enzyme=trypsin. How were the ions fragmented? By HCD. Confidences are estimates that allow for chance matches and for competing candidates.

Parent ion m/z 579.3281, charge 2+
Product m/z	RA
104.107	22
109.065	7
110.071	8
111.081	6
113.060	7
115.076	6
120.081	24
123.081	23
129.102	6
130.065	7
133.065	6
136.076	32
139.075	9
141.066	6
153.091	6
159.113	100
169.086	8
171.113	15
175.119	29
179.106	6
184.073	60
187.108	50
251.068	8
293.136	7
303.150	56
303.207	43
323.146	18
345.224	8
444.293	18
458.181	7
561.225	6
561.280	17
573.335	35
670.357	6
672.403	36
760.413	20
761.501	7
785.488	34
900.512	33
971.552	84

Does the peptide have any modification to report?
No modifications to list.

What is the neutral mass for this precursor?
The neutral mass is 1156.642 Da, from (m/z − 1.00728) × 2.

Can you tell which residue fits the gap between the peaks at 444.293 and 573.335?
The match is glutamate (E): gap 129.042, residue mass 129.043.

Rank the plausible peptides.
SVADLVEVGIR, confident, 99%

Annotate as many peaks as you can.
m/z 159.113: a2
m/z 171.113: VA internal
m/z 175.119: y1
m/z 187.108: b2
m/z 345.224: y3
m/z 444.293: y4
m/z 573.335: y5
m/z 672.403: y6
m/z 785.488: y7
m/z 900.512: y8
m/z 971.552: y9

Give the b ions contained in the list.
b2.

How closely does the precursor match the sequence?
Referenced to the computed m/z of 579.3299, the error is -3.1 ppm.

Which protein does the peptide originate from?
Vitellogenin-2 (VTG2, P02845, Gallus gallus), residues 673 to 683 (not unique: other genes encoding it, 1).

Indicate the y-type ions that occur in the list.
y1, y3, y4, y5, y6, y7, y8 and y9.